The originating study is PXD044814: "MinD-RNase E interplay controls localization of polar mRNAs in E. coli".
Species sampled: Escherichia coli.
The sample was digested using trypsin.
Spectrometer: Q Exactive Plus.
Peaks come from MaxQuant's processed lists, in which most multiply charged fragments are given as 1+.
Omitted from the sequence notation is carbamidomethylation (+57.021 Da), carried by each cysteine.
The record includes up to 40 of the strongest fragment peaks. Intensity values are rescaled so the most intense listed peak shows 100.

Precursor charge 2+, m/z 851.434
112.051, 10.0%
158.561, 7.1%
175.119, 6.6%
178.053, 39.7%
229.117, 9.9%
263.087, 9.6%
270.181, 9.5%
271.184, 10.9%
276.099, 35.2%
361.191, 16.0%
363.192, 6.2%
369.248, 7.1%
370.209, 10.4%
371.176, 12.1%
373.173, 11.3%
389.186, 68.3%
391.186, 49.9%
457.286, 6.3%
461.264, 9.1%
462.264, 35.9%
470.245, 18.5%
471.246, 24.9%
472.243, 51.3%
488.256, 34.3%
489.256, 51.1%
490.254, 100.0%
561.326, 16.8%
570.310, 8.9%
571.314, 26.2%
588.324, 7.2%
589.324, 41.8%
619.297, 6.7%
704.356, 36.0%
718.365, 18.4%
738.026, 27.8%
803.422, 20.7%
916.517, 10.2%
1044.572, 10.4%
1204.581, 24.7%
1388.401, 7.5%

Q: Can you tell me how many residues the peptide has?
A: Number of residues: 15.

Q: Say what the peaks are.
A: y1 +R (175.12) | y5 (589.32) | y6 +D (704.36) | y7 +V (803.42) | y8 +L (916.52) | y9 +Q (1044.57) | y10 +C (1204.58) | b4 (370.21) | y5-18 (571.31)

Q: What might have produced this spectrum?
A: LGAQQCQLVDDSLVR (99%)

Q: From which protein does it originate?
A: CTP synthase (pyrG, P0A7E7), residues 441 to 455.